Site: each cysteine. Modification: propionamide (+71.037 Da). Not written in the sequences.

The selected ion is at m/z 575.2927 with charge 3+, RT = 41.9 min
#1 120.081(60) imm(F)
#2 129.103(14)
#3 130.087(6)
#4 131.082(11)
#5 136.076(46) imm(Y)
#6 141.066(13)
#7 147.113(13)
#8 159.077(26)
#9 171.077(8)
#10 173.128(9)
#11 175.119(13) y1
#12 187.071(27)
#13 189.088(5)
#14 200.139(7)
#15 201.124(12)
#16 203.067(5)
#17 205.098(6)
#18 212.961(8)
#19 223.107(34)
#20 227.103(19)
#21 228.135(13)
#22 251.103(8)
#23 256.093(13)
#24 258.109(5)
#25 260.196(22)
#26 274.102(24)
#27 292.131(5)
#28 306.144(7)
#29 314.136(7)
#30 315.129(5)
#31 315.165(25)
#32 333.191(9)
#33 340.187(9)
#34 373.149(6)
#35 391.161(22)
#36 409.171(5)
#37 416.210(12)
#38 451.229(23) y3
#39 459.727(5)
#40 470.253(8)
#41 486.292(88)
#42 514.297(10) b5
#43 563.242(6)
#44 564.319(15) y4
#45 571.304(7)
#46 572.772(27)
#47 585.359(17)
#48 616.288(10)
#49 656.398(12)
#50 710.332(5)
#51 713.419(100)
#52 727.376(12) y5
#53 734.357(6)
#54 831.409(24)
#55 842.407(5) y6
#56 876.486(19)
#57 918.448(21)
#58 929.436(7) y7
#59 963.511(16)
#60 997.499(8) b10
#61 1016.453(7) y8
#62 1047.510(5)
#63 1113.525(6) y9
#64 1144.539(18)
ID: KTVQGPPSSDYIFER
ID confidence: 0.99
Also possible: none in contention
Mass error: -0.8 ppm
Backbone bonds with an ion: 9 of 14
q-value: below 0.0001
Residues the ladder does not order: K1-G5, F13-E14
Another precursor seems to contribute: TGFSTSPESPYTHWK/3 at m/z 575.60, with y1 147.113, b2 159.077, b3 306.144, y2 333.191, y3 470.253, y5 734.357, y6 831.409, y7 918.448, y9 1144.539

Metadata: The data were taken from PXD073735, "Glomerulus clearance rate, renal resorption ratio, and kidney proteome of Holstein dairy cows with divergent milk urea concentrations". Sample origin: Bos taurus. Recorded for this sample: strain: German Holstein; material: kidney cortex and medulla; medium: total mixed ration, 15% crude protein. The sample was digested using trypsin. Spectra from Q Exactive HF.